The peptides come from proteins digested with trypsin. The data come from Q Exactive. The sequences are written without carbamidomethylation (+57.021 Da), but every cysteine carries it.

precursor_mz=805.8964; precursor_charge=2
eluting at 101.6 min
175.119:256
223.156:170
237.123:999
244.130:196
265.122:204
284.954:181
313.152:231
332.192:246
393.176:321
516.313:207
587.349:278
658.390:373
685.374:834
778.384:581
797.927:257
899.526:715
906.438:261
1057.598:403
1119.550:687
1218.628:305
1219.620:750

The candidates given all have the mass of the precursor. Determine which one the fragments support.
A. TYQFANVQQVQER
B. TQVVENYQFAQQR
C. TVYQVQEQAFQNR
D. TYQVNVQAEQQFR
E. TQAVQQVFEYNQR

Option: D; peptide: TYQVNVQAEQQFR. The number of matched b and y ions is 4 for A, 1 for B, 2 for C, 7 for D and 1 for E.

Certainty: confident
Labelled peaks: 175.119: y_1, 778.384: y_6, 906.438: y_7, 1119.550: y_9, 1218.628: y_10, 265.122: b_2, 393.176: b_3, 237.123: a_2